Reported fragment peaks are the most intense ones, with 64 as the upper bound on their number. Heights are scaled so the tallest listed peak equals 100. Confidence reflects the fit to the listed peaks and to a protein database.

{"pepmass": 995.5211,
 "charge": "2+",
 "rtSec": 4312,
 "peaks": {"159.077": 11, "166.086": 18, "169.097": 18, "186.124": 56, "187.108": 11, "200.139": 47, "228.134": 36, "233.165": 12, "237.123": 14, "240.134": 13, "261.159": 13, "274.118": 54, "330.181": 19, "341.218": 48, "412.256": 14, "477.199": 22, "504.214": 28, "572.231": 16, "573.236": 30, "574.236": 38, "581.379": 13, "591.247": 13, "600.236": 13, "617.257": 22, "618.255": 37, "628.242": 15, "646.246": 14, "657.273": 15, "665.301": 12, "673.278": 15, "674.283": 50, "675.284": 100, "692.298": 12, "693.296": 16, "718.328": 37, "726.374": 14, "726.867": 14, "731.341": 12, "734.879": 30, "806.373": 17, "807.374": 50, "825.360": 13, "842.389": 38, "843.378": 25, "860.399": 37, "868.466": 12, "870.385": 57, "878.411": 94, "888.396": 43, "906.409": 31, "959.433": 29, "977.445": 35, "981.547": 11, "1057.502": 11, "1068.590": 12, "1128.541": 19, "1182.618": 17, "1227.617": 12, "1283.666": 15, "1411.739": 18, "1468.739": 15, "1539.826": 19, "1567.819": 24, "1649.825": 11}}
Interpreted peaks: 166.086 -> y1 | 237.123 -> y2 | 1649.825 -> y16 | 228.134 -> b2 | 341.218 -> b3 | 412.256 -> b4 | 868.466 -> b8 | 981.547 -> b9 | 1182.618 -> b11 | 1283.666 -> b12 | 1411.739 -> b13 | 1468.739 -> b14 | 734.879 -> b14^2 | 1567.819 -> b15 | 200.139 -> a2 | 1539.826 -> a15
Peptide: NLLAENGRLSNTQGVVSAF
Match confidence: 99%
Molecular formula: C85H140N26O29
Calculated monoisotopic mass: 1989.0280 Da
Precursor mass error: -0.2 ppm
Share of listed intensity explained: 21%
Cleavages seen: 12 of 18
Observed mass: 1989.028 Da
Order not fixed by the main ion series: N1-L2, E5-R8, S10-N11, V16-S17

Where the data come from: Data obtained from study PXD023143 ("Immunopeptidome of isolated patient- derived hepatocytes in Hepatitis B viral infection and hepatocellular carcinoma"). Sample organism: Homo sapiens. The sample: extract: HLA-I bound peptides (immunoprecipitation). No protease was used to prepare these peptides. Spectra were acquired by HCD fragmentation; the instrument was Orbitrap Fusion Lumos.